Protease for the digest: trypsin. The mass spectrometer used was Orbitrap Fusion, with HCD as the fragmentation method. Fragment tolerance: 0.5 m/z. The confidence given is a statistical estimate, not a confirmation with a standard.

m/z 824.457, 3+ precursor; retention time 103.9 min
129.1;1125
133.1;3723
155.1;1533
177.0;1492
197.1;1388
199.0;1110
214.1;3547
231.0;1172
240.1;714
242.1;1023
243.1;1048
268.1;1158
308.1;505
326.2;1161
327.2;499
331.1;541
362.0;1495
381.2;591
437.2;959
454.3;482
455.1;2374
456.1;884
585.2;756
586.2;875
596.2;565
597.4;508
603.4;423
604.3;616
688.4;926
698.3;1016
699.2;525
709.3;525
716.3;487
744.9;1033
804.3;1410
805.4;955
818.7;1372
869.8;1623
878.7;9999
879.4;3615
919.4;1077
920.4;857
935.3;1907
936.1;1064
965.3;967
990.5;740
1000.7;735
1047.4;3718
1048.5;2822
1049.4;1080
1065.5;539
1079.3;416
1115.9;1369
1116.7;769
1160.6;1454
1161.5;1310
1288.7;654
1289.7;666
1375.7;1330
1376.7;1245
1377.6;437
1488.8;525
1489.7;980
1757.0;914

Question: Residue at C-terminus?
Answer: The residue is lysine (K).

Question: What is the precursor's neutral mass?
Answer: That works out to 2470.349 Da: (m/z − 1.00728) × 3.

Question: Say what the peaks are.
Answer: 604.3 y5, 804.3 y7 +SL, 919.4 y8 +D, 990.5 y9 +A, 1047.4 y10 +G, 1160.6 y11 +L, 1288.7 y12 +Q, 1375.7 y13 +S, 688.4 y13++, 1488.8 y14 +L, 744.9 y14++, 878.7 y17++ +PGI, 935.3 y18++ +L, 1000.7 y19++ +M, 1065.5 y20++ +E, 1115.9 y21++ +T, 242.1 b2 +QI, 603.4 b5 +TEM, 716.3 b6 +L, 129.1 y1-H2O, 326.2 b3-NH3, 454.3 b4-H2O, 455.1 b4-NH3, 585.2 b5-H2O, 698.3 b6-H2O, 965.3 b9-H2O, 1079.3 b10-NH3, 214.1 a2, 818.7 parent-H2O+++, 456.1 b4-NH3 iso1, 1048.5 y10 iso1, 1161.5 y11 iso1, 1289.7 y12 iso1, 1376.7 y13 iso1

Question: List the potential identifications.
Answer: QITEMLPGILSQLGADSLTSLRK
Probability correct: 99%
Alternative assignments: none in contention

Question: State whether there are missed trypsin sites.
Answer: The enzyme failed to cut after R22, giving a count of 1.